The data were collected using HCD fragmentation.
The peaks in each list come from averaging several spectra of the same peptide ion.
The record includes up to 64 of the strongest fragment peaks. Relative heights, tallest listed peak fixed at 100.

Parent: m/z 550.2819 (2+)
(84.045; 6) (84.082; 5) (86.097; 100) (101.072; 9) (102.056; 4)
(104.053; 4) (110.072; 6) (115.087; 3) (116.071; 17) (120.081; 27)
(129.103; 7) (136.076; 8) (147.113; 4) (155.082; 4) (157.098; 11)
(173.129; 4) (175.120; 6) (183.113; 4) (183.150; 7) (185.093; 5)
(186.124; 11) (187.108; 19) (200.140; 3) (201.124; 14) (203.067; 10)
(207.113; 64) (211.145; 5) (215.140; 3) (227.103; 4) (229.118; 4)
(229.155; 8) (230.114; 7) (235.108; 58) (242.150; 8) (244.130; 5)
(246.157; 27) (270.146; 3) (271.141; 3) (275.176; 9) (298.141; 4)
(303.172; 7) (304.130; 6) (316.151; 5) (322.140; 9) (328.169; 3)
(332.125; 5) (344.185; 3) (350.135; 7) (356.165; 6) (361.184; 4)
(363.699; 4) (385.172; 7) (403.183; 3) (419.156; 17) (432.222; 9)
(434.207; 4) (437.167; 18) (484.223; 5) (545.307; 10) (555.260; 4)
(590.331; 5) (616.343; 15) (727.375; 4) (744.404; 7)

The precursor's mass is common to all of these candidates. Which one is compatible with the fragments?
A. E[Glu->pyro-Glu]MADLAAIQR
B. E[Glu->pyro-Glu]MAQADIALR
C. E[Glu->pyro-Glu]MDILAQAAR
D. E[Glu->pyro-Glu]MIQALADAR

The answer is D.

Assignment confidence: very high
Ion assignments:
175.120: y1
246.157: y2
361.184: y3
432.222: y4
545.307: y5
616.343: y6
744.404: y7
356.165: b3
484.223: b4
555.260: b5
727.375: y7-NH3
363.699: y7-H2O 2+
84.045: a1
328.169: a3
86.097: imm. L/I
101.072: imm. Q
104.053: imm. M